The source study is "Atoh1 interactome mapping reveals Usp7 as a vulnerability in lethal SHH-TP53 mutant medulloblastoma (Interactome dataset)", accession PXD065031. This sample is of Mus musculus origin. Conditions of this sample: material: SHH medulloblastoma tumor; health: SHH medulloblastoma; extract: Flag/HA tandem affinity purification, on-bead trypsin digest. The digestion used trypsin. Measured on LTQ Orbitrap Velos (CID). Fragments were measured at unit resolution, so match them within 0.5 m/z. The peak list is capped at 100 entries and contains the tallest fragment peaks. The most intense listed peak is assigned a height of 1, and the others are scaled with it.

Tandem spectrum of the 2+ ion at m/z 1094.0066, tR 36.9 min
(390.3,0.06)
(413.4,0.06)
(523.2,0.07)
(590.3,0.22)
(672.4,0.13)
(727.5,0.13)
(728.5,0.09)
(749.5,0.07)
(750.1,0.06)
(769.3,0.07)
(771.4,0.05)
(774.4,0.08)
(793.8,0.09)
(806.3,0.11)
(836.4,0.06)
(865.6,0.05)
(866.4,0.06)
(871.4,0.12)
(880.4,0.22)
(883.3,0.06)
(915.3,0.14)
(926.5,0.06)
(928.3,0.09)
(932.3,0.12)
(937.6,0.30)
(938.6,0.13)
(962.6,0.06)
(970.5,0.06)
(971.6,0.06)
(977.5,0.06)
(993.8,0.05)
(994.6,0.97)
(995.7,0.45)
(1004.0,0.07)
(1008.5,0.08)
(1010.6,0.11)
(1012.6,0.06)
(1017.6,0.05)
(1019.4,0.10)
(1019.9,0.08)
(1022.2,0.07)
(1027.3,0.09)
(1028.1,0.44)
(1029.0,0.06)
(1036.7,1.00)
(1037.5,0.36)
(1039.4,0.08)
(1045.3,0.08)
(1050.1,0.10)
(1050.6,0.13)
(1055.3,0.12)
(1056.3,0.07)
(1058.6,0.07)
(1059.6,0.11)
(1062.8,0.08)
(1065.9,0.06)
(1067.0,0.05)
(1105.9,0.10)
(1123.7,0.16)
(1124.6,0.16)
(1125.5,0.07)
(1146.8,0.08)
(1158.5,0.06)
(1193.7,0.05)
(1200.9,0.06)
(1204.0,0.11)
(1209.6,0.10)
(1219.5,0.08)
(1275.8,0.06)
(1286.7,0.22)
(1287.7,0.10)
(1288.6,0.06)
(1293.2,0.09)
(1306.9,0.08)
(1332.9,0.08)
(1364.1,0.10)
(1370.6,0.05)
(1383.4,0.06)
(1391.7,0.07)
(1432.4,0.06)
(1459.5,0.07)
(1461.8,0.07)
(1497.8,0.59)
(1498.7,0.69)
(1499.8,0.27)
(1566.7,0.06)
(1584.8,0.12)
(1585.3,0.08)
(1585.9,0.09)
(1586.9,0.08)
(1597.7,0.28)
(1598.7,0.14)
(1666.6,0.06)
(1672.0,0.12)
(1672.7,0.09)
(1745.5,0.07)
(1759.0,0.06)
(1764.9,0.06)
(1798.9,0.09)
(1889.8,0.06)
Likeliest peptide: N(deam)GGQASSSPNYEGPLHSLQSR [fairly confident, 85%] or NGGQ(deam)ASSSPNYEGPLHSLQSR [doubtful, 10%]
Mods: deamidation on N1; Monoisotopic mass: 2185.9988 Da; Mass error: -0.1 ppm; Protein: Transcription factor 4 (Tcf4, Q60722); Observed mass: 2185.999 Da; Order taken from the database: G2-A5, P9-N10, P14-L15, S17-L18, Q19-R21
Peak annotations (first sequence):
y3 390.3
y5 590.3
b8-H2O 672.4
y6 727.5
y13^2 749.5
b9-H2O 769.3
y15^2 836.4
b10-H2O 883.3
y8 937.6
y8 M+1 938.6
y9-NH3 977.5
y9 994.6
y9 M+1 995.7
y20^2 1036.7
y10 1123.7
y11 1286.7
y11 M+1 1287.7
y13 1497.8
y14-H2O 1566.7
y14 1584.8
b16 1597.7
b16 M+1 1598.7
y15 1672.0
y16 1759.0